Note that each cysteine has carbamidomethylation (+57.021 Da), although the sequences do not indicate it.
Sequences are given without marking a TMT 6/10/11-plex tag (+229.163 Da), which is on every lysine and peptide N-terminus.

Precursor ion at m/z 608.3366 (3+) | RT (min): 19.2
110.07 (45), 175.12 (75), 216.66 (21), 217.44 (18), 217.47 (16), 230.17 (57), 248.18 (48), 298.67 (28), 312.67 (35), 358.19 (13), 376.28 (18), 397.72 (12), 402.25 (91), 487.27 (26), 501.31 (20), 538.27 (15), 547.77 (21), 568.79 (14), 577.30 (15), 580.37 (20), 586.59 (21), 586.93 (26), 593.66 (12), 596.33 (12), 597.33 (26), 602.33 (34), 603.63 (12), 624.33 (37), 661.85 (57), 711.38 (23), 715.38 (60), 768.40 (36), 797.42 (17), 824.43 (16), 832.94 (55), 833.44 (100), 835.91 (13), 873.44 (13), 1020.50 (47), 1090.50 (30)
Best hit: TKDSSSEEVNLR
Match probability: 99%
Molecular formula: C70[13C]8H133N19[15N]2O28 | Share of listed intensity explained: 37% | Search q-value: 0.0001 | Neutral mass: 1821.988 Da | Stretches of unproven order: T1-D3, S4-E7
Peak identities: 175.12 = y1, 230.17 = cleaved tag, 402.25 = b3²⁺, 501.31 = y4, 597.33 = b7²⁺, 602.33 = precursor-H2O³⁺, 661.85 = b8²⁺, 711.38 = b9²⁺, 768.40 = b10²⁺, 1020.50 = y9

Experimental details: Sample species: Rattus norvegicus. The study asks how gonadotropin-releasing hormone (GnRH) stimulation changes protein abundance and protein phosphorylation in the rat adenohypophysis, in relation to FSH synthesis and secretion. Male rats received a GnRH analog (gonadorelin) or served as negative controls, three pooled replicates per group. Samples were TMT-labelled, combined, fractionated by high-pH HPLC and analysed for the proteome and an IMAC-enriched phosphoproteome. Sample details: material: adenohypophysis; multiplexed conditions: negative control and GnRH (gonadorelin) treated. Protein cleavage by trypsin. For these measurements the instrument was Q Exactive HF and fragmentation was done by HCD.